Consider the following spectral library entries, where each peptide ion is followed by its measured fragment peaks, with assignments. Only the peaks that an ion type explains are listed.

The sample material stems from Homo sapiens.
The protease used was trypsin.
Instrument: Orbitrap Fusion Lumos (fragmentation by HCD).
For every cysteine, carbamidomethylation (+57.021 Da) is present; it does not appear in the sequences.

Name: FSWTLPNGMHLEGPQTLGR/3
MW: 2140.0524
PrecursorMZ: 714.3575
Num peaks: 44
159.092 40 Imm-W
175.119 5 y1
187.144 4 int(TL-CO)
197.129 6 int(TL-H2O)
207.113 12 a2
212.103 4 int(PN)
215.139 7 int(TL)
232.140 5 y2
235.108 9 b2
243.134 6 int(LE)
269.125 8 int(PNG)
270.124 8 int(WT-H2O)
274.119 6 int(SW)
288.135 6 int(WT)
357.156 6 int(SWT-H2O)
375.167 6 int(SWT)
403.177 7 b3-H2O
504.225 10 b4-H2O
522.236 4 b4
537.225 6 int(PNGMH)
554.299 7 y10++
648.330 10 y12++
650.309 7 int(PNGMHL)
671.385 5 y6
705.351 7 y13++
728.406 28 y7
745.369 11 y14-NH3++
753.878 84 y14++
754.378 100 y14++ 13C
801.912 5 y15-NH3++
810.419 20 y15++
810.919 25 y15++ 13C
857.448 33 y8
860.944 17 y16++
953.985 6 y17++
954.481 8 y17++ 13C
970.532 23 y9
997.497 4 y18++
998.000 8 y18++ 13C
1107.591 22 y10
1295.651 5 y12
1409.696 4 y13
1506.748 8 y14
1507.743 10 y14 13C
Match confidence: 0.99